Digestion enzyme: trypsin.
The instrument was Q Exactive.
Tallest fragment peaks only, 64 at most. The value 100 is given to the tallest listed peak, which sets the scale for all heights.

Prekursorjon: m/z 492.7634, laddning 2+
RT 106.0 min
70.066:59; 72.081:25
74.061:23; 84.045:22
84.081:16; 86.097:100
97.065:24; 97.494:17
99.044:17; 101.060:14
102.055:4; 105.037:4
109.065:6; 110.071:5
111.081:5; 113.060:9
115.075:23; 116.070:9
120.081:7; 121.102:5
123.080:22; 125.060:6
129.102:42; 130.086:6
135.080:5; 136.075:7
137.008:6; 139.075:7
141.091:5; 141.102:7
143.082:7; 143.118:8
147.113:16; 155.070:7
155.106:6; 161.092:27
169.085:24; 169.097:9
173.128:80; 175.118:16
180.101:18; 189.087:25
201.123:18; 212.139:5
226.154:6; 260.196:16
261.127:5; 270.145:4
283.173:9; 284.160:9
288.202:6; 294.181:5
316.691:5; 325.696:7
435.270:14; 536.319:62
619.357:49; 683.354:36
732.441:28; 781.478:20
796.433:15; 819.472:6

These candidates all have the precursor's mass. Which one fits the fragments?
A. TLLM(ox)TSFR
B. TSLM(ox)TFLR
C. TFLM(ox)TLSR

It is B, TSLM(ox)TFLR. The matched b and y ions number 1 for A, 7 for B and 1 for C.

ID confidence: 0.99
Identified fragments: a(1) 74.061, imm. L/I 86.097, imm. F 120.081, a(2) 161.092, y(1) 175.118, b(2) 189.087, b(3)-H2O 284.160, y(2) 288.202, y(3) 435.270, y(4) 536.319, y(5)-CH4SO 619.357, y(5) 683.354, y(6)-CH4SO 732.441, y(6) 796.433, y(7)-CH4SO 819.472